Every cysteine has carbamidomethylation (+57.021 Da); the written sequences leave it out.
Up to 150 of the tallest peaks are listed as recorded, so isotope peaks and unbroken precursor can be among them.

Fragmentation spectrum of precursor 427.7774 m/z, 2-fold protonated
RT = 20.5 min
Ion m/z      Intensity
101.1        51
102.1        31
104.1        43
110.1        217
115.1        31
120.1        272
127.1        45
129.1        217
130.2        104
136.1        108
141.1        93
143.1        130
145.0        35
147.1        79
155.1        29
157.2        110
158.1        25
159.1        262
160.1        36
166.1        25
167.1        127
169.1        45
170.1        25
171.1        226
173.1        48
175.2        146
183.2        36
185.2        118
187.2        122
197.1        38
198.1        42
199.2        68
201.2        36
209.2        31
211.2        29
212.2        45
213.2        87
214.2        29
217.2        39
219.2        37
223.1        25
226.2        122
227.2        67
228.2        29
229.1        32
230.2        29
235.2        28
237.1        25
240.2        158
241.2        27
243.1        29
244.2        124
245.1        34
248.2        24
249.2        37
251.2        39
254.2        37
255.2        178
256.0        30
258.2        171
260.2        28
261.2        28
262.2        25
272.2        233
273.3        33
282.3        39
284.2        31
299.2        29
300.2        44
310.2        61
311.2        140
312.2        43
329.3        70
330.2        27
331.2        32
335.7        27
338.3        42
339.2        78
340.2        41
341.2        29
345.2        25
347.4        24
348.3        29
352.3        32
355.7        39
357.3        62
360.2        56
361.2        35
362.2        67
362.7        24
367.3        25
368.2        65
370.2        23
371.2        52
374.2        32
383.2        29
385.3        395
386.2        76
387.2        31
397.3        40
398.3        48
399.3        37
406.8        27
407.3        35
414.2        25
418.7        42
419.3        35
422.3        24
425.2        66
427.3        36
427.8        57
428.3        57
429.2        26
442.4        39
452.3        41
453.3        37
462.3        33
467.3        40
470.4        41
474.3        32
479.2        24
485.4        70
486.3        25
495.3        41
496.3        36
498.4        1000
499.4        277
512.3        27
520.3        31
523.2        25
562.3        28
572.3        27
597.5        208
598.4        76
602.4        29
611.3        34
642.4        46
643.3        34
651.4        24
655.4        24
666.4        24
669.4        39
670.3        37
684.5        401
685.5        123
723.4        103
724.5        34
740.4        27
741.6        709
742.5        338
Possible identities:
* LGSVILPR (confidence 99%)
Formula: C39H71N11O10
Theoretical neutral mass: 853.5385 Da
Intensity explained: 45%
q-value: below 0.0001
Measured neutral mass: 853.540 Da
Matched peaks: a2 (143.1); y1-H2O (157.2); b2 (171.1); y1 (175.2); b3-H2O (240.2); y2-NH3 (255.2); b3 (258.2); y2 (272.2); b4-H2O (339.2); b4 (357.3); y3 (385.3); y3 isotope (386.2); b5 (470.4); y4 (498.4); y4 isotope (499.4); y5 (597.5); y5 isotope (598.4); y6 (684.5); y6 isotope (685.5); y7 (741.6); y7 isotope (742.5)

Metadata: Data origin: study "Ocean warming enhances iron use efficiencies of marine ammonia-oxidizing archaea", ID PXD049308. Sample species: Nitrosopumilus maritimus SCM1. The sample: strain: SCM1; material: whole cells; medium: trace metal clean medium with 1 mM ammonia. Digestion was done with trypsin. Spectra were acquired on Orbitrap Fusion. Fragment masses are of low resolution, good to about 0.5 m/z.